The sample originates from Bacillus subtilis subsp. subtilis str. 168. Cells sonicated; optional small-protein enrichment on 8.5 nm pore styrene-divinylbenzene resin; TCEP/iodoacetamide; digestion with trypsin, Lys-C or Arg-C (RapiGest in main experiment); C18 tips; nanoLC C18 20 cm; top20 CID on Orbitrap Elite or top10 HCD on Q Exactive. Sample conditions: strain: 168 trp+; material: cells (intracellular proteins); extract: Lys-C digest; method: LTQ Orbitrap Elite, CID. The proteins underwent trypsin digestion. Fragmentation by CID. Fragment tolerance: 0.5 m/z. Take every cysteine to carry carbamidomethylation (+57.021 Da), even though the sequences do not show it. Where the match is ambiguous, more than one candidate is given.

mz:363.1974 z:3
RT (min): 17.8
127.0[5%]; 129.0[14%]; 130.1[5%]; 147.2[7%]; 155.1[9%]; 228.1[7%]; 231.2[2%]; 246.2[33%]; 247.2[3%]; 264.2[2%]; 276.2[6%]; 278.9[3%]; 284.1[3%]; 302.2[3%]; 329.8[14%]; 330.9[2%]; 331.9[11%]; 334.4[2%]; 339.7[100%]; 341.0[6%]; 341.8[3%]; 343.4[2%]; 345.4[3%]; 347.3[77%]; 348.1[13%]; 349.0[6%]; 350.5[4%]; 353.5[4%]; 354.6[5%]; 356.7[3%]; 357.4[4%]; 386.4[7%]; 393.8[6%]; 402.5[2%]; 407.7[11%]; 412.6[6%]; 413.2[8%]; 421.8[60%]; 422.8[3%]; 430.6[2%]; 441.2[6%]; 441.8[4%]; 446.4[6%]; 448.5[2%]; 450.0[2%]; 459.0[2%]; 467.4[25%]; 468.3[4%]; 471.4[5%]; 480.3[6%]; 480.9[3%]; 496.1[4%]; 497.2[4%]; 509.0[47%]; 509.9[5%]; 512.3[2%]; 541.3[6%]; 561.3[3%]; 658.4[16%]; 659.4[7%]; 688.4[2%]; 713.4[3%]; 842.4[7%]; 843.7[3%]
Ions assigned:
129.0	b2
147.2	y1
246.2	y2
276.2	b3
343.4	y3
421.8	b9++
480.3	y9++
509.0	y10++
541.3	b6-H2O
688.4	b7
842.4	b9
Leading candidate: AGFSVPEGPVK
ID confidence: 0.95
Close rivals: nothing close
PTMs: none
Molecular formula: C50H78N12O15
Backbone bonds with an ion: 7 of 10
Protein match: Putative triphosphatase YjbK (yjbK, O31609)
Residues: 89-99
Termini: one end was not made by the enzyme
Residues whose order the peaks leave open: S4-E7